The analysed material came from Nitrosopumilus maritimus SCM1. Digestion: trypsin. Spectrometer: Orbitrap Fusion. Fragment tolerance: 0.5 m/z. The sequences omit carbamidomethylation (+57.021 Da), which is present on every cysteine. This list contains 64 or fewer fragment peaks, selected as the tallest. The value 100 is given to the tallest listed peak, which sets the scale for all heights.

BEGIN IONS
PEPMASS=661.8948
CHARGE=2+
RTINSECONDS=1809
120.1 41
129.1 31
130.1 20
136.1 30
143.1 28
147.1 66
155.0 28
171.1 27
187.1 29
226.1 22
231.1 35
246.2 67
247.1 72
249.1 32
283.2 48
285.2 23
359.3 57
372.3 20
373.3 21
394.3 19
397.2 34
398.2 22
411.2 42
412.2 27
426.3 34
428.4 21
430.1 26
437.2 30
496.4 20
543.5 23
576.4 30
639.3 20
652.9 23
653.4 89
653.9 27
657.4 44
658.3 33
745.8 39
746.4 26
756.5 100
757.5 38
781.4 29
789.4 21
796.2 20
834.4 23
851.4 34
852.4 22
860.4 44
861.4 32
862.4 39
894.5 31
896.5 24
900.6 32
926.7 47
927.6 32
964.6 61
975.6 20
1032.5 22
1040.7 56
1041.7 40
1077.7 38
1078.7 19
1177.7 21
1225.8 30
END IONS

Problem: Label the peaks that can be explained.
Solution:
ion	m/z
y(1)+	147.1
y(2)+	246.2
y(3)+	359.3
y(5)+	543.5
y(6)+	657.4
y(7)+	756.5
y(9)+	926.7
y(10)+	1040.7
y(12)+	1225.8
b(2)+	155.0
b(3)+	283.2
b(4)+	397.2
b(9)+	851.4
b(10)+	964.6
b(11)+	1077.7
y(1)-H2O+	129.1
b(5)-NH3+	437.2
b(9)-NH3+	834.4
p-H2O++	652.9
y(7)+ 13C	757.5
b(9)+ 13C	852.4
y(9)+ 13C	927.6
y(10)+ 13C	1041.7
b(11)+ 13C	1078.7

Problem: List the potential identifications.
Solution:
1) PGQNGIVNAILVK (confidence 99%)

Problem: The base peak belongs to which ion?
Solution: m/z 756.5 represents y(7)+, namely the last 7 residues (VNAILVK), charge 1+.

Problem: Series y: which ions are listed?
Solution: y1, y2, y3, y5, y6, y7, y9, y10 and y12.

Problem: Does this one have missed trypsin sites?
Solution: No.